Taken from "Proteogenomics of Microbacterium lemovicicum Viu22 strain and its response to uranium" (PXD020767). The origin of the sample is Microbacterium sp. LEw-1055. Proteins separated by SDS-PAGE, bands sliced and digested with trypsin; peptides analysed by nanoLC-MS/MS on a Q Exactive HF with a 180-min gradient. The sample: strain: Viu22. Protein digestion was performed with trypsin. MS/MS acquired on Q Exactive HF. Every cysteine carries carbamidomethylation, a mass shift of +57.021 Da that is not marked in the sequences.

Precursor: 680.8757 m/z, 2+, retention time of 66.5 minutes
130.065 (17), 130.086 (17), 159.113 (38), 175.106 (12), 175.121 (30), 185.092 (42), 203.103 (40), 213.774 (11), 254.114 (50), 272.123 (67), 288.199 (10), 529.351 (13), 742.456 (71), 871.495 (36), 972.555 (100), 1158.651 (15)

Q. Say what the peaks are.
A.
175.121 y1 +R
288.199 y2 +L
529.351 y5 +AAV
742.456 y8 +GGV
871.495 y9 +E
972.555 y10 +T
1158.651 y12 +SV
203.103 b2 +TT
185.092 b2-H2O
272.123 b3-H2O
175.106 a2

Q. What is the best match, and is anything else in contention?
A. TTSVTEGGVAAVLR, confident

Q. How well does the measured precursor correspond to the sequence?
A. By calculation the m/z is 680.8752, which means an error of +0.8 ppm.

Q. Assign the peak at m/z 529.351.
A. The peak at m/z 529.351 is y5: the last 5 residues (AAVLR), charge 1+.

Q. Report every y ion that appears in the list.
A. y1, y2, y5, y8, y9, y10 and y12.

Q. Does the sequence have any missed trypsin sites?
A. There are none.